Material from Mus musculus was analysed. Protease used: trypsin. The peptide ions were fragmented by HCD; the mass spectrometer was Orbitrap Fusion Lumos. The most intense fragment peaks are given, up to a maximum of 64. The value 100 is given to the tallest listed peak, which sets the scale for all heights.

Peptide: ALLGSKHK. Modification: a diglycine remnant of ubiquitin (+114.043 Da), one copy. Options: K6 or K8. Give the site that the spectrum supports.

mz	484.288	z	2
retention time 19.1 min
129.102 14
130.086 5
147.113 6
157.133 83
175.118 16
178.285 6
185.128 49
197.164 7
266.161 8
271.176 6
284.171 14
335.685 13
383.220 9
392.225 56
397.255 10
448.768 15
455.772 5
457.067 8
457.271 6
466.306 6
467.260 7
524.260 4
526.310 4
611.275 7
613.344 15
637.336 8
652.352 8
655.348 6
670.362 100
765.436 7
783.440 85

K6 carries the modification: ALLGSK[+114.0429]HK. K6, not K8, is consistent with y1 at 147.113 and y2 at 284.171.

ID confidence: very strong
Fragment assignments: 129.10 (y1-H2O), 130.09 (y1-NH3), 147.11 (y1), 157.13 (a2), 185.13 (b2), 266.16 (y2-H2O), 284.17 (y2), 335.69 (y5++), 383.22 (y6-H2O++), 392.23 (y6++), 448.77 (y7++), 524.26 (GSK[+114.0429]H internal), 526.31 (y3), 613.34 (y4), 652.35 (y5-H2O), 670.36 (y5), 765.44 (y6-H2O), 783.44 (y6)